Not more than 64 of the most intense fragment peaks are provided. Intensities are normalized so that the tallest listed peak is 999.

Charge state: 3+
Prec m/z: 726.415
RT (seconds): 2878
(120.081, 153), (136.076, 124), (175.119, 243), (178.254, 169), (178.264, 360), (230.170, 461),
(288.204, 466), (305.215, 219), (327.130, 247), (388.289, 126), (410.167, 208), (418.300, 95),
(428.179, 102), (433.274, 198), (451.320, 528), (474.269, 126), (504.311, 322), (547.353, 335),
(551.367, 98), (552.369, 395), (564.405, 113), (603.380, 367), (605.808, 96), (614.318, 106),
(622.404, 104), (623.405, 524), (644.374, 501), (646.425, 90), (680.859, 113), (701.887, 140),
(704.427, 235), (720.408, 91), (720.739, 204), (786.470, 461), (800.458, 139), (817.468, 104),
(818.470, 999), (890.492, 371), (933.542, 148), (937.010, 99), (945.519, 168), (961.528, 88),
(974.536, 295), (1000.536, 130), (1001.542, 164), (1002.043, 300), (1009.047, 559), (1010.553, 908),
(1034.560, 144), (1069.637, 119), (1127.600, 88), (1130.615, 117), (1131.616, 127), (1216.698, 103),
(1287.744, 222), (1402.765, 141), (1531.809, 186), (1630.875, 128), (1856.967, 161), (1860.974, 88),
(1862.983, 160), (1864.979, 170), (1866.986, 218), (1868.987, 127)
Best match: NK(tmtpro)VEDAFYK(tmtpro)GELR
Confidence: near certain, 99%
Other candidates: none
Modifications: a TMTpro tag on K2 and a TMTpro tag on K9
Monoisotopic mass: 2176.2137 Da
Intensity explained: 29%
From protein: Mitochondrial transcription rescue factor 1 (Mtres1, Q9CQF4)
Organism: Mus musculus
Observed mass: 2176.223 Da
Residues the ladder does not order: N1-K2, Y8-K9, G10-E11
Marked peaks: 120.081 Imm-F, 136.076 Imm-Y, 175.119 y1, 288.204 y2, 305.215 tag ion, 474.269 y4, 547.353 b2, 644.374 y8^2+, 646.425 b3, 701.887 y9^2+, 720.408 precursor-H2O^3+, 720.739 precursor-NH3^3+, 890.492 b5, 937.010 b11-NH3^2+, 945.519 b11^2+, 961.528 b6, 1069.637 y6, 1216.698 y7, 1287.744 y8, 1402.765 y9, 1531.809 y10, 1630.875 y11

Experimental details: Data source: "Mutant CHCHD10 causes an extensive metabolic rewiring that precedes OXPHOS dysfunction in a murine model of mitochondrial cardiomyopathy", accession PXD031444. Sample species: Mus musculus. The sample: material: heart. The protease used was trypsin. MS/MS on Orbitrap Fusion Lumos, fragmentation by HCD.